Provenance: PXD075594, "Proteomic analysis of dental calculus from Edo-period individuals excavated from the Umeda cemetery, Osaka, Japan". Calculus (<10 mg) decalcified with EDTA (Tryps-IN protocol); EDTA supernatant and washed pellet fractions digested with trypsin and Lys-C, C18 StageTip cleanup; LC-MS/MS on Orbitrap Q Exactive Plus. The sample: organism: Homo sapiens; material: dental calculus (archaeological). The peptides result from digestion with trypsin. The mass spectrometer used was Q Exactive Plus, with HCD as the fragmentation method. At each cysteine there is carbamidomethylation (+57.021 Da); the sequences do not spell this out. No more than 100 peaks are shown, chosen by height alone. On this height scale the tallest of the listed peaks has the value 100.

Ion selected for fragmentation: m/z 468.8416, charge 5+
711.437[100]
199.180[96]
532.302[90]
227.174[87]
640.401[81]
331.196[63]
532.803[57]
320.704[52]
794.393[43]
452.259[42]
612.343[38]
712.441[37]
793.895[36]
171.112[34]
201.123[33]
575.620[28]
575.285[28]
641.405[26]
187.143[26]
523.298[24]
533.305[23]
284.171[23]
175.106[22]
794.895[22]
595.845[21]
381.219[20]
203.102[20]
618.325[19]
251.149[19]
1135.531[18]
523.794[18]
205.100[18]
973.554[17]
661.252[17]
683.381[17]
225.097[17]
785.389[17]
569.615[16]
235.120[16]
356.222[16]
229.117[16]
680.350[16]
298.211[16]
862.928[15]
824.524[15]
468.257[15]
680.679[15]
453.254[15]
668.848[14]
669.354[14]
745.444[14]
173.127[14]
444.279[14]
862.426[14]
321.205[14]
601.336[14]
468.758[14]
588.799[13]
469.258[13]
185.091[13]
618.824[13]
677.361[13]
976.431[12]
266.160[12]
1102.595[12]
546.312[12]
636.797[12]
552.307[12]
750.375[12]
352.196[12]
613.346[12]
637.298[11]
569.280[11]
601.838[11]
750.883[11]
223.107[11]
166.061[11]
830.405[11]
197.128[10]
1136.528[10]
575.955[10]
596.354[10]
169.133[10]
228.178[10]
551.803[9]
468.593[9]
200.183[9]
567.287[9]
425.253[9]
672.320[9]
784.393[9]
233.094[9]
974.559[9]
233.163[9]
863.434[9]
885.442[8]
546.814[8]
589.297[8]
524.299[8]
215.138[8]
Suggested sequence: GIMTTIHSYTGDQRVLDAPHK
Reliability: very strong, 99%
Other possibilities: n/a
Mods: none
Elemental formula: C101H162N30O32S
Calculated mass: 2339.1692 Da
Bonds covered: 12 of 20
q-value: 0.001
Labelled peaks: 284.171 (y2), 381.219 (y3), 452.259 (y4), 567.287 (y5), 532.302 (y9^2+), 618.325 (y11^2+), 668.848 (y12^2+), 750.375 (y13^2+), 793.895 (y14^2+), 862.426 (y15^2+), 575.285 (y15^3+), 680.350 (y18^3+), 171.112 (b2), 266.160 (y2-18), 523.298 (y9-18^2+), 785.389 (y14-17^2+), 352.196 (internal TIH), 532.803 (y9^2+ 13C), 533.305 (y9^2+ 13C2), 575.620 (y15^3+ 13C), 575.955 (y15^3+ 13C2), 618.824 (y11^2+ 13C), 669.354 (y12^2+ 13C), 680.679 (y18^3+ 13C), 750.883 (y13^2+ 13C), 794.393 (y14^2+ 13C), 794.895 (y14^2+ 13C2), 862.928 (y15^2+ 13C), 863.434 (y15^2+ 13C2)